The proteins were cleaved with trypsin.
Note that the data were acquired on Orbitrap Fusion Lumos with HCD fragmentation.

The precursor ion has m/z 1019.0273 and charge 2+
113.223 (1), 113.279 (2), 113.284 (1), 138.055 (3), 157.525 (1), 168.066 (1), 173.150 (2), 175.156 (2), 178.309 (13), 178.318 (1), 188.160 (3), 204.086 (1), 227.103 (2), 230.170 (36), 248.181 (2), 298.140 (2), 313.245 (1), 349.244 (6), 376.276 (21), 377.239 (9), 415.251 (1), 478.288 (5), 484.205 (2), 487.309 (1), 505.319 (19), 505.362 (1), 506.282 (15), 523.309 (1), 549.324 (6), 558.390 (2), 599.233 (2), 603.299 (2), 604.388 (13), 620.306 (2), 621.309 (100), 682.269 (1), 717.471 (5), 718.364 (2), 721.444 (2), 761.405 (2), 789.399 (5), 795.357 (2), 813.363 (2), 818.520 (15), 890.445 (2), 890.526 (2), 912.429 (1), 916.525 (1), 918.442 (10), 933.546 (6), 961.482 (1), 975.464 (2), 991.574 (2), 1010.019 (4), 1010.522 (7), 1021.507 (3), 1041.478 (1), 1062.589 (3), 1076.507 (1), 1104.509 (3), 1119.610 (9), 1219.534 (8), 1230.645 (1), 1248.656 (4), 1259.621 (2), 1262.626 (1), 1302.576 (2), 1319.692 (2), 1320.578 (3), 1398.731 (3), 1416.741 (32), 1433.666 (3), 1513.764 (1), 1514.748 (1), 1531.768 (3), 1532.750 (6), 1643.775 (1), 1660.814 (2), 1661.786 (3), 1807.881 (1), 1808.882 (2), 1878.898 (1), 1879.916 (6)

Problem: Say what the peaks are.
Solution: 230.170 = tag ion, 298.140 = int PAE, 349.244 = a_1, 376.276 = y_1, 377.239 = b_1, 478.288 = a_2, 484.205 = int PAEGE, 487.309 = y_2-H2O, 505.319 = y_2, 506.282 = b_2, 599.233 = int PAEGED, 603.299 = b_3-H2O, 604.388 = y_3, 621.309 = b_3, 717.471 = y_4, 718.364 = b_4, 761.405 = a_5, 789.399 = b_5, 818.520 = y_5, 890.445 = a_6, 916.525 = y_6-NH3, 918.442 = b_6, 933.546 = y_6, 975.464 = b_7, 1010.019 = precursor-H2O^2, 1010.522 = precursor-NH3^2, 1062.589 = y_7, 1076.507 = a_8, 1104.509 = b_8, 1119.610 = y_8, 1219.534 = b_9, 1230.645 = y_9-H2O, 1248.656 = y_9, 1302.576 = b_10-H2O, 1319.692 = y_10, 1320.578 = b_10, 1398.731 = y_11-H2O, 1416.741 = y_11, 1433.666 = b_11, 1513.764 = y_12-H2O, 1531.768 = y_12, 1643.775 = b_13-H2O, 1660.814 = y_13, 1661.786 = b_13

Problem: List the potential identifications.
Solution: (+229.16)-FEDPAEGEDTLVEK(+229.16)
Confidence: almost certain
Not ruled out: none